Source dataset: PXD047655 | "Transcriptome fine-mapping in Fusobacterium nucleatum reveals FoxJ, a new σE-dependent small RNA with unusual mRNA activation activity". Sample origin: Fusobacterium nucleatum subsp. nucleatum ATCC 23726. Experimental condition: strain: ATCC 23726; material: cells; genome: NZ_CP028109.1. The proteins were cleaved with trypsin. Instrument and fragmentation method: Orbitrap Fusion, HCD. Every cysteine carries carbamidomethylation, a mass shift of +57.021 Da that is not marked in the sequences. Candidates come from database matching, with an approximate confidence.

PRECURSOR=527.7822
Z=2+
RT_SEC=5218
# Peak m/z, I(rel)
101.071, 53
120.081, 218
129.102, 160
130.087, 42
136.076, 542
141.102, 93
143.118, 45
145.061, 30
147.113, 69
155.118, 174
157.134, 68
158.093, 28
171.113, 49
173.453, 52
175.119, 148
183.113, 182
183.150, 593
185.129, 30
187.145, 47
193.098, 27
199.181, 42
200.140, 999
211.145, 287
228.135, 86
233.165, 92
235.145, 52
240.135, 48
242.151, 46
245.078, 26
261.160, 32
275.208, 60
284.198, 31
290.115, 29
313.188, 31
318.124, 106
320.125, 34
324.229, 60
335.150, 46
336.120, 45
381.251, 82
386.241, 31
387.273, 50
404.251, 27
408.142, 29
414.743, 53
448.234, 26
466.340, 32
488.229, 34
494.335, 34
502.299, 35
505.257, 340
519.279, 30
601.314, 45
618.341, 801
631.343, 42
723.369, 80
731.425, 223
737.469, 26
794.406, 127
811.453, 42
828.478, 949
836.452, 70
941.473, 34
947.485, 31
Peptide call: LFYEDLVR (confidence 0.99)
Modifications: none
Elemental formula: C50H75N11O14
Theoretical neutral mass: 1053.5495 Da
Mass error: +0.3 ppm
Share of listed intensity explained: 17%
Cleavages seen: 6 of 7
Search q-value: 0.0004
Protein: Uncharacterized protein (HMPREF0397_1607, D5REH2)
Residues: 2-9
Taxon: Fusobacterium nucleatum
Annotation:
| m/z | ion |
|---|---|
| 175.12 | y1 |
| 387.27 | y3 |
| 502.30 | y4 |
| 631.34 | y5 |
| 794.41 | y6 |
| 941.47 | y7 |
| 261.16 | b2 |
| 158.09 | y1-NH3 |
| 233.17 | a2 |
| 120.08 | F immonium |
| 136.08 | Y immonium |
Probable co-eluting peptide: NIPILGICR, charge 2, m/z 528.31; its peaks: b2 228.14, y2 335.15, y3 448.23, y4 505.26, y5 618.34, y6 731.43, y7 828.48